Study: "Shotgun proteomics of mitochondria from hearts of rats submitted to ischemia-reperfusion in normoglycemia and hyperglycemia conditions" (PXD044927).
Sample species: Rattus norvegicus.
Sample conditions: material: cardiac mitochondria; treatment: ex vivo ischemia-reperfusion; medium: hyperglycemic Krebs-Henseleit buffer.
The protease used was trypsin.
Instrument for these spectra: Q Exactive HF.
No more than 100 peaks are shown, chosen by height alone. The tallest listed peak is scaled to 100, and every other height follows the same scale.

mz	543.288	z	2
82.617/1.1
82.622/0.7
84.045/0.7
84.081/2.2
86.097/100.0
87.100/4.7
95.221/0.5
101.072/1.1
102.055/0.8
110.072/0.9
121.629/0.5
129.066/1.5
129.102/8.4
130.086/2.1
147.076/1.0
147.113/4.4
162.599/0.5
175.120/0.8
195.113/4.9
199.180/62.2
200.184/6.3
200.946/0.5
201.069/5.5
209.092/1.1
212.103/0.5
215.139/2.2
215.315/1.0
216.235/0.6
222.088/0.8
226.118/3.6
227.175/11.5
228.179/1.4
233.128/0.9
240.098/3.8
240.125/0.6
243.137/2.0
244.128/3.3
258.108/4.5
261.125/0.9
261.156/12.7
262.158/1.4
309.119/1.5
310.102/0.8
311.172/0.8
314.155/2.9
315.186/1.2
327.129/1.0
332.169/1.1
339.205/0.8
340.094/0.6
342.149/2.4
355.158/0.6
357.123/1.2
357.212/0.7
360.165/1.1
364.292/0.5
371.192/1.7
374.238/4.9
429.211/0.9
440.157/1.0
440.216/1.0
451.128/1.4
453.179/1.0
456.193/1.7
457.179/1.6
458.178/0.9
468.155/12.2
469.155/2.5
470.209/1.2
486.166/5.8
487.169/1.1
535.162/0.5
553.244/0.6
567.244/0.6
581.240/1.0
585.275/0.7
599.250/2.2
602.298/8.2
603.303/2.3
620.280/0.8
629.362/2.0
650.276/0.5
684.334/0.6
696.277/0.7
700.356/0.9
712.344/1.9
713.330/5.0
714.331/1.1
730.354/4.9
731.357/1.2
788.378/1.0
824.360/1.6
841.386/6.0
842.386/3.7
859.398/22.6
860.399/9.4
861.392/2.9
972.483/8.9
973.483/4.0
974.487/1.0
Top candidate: IIEQC[Nethylmaleimide]LNK 0.99
Cleavages seen: 7 of 7; Protein: NADH dehydrogenase [ubiquinone] iron-sulfur protein 2, mitochondrial (Ndufs2, Q641Y2); Organism: Rattus norvegicus; Observed mass: 1084.561 Da; Residues the ladder does not order: none
Fragment annotation: 84.05: Imm-E-H2O | 84.08: Imm-K-NH3 | 86.10: Imm-L/I | 87.10: Imm-L/I isotope | 101.07: Imm-Q | 102.06: Imm-E | 129.10: y1-H2O | 130.09: y1-NH3 | 147.11: y1 | 199.18: a2 | 200.18: a2 isotope | 227.18: b2 | 228.18: b2 isotope | 240.10: internal-EQ-H2O | 244.13: y2-NH3 | 258.11: internal-EQ | 261.16: y2 | 262.16: y2 isotope | 314.16: internal-C[Nethylmaleimide]L-CO | 342.15: internal-C[Nethylmaleimide]L | 357.12: internal-QC[Nethylmaleimide] | 357.21: y3-NH3 | 371.19: internal-IEQ | 374.24: y3 | 456.19: internal-C[Nethylmaleimide]LN | 468.16: internal-EQC[Nethylmaleimide]-H2O | 469.16: internal-EQC[Nethylmaleimide]-H2O isotope | 470.21: internal-QC[Nethylmaleimide]L | 486.17: internal-EQC[Nethylmaleimide] | 487.17: internal-EQC[Nethylmaleimide] isotope | 585.28: y4-NH3 | 599.25: internal-IEQC[Nethylmaleimide] | 602.30: y4 | 603.30: y4 isotope | 713.33: y5-NH3 | 714.33: y5-NH3 isotope | 730.35: y5 | 731.36: y5 isotope | 841.39: y6-H2O | 842.39: y6-H2O isotope | 859.40: y6 | 860.40: y6 isotope | 972.48: y7 | 973.48: y7 isotope | 974.49: y7 2nd isotope